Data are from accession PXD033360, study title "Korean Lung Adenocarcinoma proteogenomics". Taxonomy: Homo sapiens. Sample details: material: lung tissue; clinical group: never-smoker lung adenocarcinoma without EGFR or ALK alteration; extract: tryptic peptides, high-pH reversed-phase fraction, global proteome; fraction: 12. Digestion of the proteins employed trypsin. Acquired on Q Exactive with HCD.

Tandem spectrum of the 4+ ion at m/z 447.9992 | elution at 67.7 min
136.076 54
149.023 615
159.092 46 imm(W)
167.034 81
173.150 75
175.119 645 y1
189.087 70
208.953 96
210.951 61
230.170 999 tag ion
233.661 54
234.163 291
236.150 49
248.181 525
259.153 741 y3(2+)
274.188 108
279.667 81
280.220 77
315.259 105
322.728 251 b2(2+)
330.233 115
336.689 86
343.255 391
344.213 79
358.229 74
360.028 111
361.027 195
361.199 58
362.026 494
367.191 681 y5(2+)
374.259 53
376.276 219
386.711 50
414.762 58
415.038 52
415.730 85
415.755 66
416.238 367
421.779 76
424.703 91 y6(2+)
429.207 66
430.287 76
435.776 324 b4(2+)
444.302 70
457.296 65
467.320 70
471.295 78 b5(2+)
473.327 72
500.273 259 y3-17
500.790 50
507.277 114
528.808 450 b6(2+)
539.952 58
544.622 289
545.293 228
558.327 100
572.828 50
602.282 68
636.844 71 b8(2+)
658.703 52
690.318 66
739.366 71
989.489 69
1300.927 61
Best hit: (tmt)-K(tmt)GPEADSEWRR (0.99)
Modifications: a TMT 6/10/11-plex tag on the N-terminus and a TMT 6/10/11-plex tag on K1; Formula: C72[13C]8H127N21[15N]2O23; Cleavages seen: 6 of 10; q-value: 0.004; Protein match: Eukaryotic translation initiation factor 3 subunit A (EIF3A, Q14152); Species: Homo sapiens